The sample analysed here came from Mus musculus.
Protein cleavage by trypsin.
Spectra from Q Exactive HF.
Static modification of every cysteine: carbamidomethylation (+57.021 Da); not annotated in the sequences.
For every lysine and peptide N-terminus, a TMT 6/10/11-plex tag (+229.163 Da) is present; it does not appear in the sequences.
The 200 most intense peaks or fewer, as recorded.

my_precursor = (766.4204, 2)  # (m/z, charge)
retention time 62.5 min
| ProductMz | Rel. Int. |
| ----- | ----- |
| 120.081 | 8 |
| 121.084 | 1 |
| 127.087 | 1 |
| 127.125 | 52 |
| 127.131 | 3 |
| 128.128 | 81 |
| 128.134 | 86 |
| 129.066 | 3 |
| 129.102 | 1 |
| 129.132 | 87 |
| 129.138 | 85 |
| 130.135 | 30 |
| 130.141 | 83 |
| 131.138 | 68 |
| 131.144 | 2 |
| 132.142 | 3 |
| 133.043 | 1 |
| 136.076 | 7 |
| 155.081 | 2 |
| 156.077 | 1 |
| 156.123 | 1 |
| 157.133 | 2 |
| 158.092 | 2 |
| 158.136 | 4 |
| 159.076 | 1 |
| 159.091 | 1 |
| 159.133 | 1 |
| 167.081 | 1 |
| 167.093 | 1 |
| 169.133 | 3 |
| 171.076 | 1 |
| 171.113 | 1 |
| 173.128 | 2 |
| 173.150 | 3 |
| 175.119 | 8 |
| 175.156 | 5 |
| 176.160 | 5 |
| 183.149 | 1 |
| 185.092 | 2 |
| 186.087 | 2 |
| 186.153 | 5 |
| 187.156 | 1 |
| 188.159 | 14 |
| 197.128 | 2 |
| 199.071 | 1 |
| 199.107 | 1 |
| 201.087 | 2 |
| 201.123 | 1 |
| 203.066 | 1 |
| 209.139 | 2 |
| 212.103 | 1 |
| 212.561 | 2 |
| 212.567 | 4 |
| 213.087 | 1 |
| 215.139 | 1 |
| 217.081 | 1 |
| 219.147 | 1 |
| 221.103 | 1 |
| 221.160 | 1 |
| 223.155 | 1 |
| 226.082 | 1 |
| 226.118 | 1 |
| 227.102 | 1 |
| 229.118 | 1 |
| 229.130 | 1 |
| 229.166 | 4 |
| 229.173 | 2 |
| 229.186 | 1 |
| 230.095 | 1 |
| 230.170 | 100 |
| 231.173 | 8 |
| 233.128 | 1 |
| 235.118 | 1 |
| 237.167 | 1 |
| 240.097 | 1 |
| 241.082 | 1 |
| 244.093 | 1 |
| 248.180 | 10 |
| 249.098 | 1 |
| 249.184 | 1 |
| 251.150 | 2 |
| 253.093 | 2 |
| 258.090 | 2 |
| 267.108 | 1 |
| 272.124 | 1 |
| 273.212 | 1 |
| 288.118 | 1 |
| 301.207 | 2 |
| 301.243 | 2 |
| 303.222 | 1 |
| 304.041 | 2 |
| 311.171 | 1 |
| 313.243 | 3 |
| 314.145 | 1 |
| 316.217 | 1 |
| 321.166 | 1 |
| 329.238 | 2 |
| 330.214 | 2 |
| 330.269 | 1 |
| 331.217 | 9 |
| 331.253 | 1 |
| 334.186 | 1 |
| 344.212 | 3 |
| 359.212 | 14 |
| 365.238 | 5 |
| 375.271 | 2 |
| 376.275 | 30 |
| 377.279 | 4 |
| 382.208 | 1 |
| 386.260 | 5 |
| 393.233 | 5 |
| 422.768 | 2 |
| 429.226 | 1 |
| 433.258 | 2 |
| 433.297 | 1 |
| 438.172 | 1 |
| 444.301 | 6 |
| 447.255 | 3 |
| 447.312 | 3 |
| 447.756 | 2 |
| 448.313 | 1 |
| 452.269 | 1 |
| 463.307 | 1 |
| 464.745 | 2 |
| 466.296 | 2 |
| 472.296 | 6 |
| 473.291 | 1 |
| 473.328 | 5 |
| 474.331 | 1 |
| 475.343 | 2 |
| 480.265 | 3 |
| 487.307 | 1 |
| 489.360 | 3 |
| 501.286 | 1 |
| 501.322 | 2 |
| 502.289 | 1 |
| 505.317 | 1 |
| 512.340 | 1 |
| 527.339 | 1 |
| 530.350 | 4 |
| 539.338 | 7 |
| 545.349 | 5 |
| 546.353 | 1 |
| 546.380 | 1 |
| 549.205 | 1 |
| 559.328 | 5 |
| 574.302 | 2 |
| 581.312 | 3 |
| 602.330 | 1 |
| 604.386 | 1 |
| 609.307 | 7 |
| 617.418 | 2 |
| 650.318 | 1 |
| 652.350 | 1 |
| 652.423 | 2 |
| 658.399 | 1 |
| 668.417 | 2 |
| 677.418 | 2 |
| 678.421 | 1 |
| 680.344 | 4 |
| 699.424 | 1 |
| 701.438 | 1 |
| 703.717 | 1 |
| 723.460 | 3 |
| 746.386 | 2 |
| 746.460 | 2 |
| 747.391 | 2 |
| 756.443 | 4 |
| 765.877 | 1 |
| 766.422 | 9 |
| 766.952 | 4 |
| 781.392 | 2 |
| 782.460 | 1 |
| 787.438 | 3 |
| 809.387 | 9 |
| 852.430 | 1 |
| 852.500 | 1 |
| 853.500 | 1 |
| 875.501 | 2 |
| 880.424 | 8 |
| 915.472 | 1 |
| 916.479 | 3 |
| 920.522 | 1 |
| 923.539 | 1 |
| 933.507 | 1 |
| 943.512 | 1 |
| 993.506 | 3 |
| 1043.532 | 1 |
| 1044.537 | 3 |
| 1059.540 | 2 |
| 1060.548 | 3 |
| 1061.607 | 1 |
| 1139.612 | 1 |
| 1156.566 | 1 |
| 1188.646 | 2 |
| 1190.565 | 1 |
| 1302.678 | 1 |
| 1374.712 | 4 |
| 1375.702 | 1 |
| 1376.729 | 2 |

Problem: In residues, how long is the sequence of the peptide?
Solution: A total of 9 residues.

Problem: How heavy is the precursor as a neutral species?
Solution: Result 1530.826 Da; calc: (m/z − 1.00728) × 2.

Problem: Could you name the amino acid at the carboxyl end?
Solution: Lysine, K.

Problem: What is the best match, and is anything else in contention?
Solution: YSEAEALYK (highly likely)

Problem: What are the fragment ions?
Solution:
ion	m/z
tag reporter	127.125
tag reporter	127.131
tag reporter	128.128
tag reporter	128.134
tag reporter	129.132
tag reporter	129.138
tag reporter	130.135
tag reporter	130.141
tag reporter	131.138
tag reporter	131.144
tag reporter 13C	132.142
imm. Y	136.076
whole tag	230.170
whole tag 13C	231.173
internal-AEA	272.124
internal-SEA	288.118
a(1)	365.238
y(1)	376.275
y(1) 13C	377.279
b(1)	393.233
a(2)	452.269
b(2)	480.265
y(2)	539.338
a(3)	581.312
b(3)	609.307
a(4)	652.350
y(3)	652.423
b(4)	680.344
y(4)	723.460
parent²⁺	766.422
a(5)	781.392
b(5)	809.387
a(6)	852.430
y(5)	852.500
y(5) 13C	853.500
b(6)	880.424
y(6)	923.539
b(7)	993.506
y(8)	1139.612
b(8)	1156.566

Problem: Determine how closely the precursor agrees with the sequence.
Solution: Compared with the calculated m/z (766.4241), the error amounts to -4.8 ppm.

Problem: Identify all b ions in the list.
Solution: b1, b2, b3, b4, b5, b6, b7 and b8.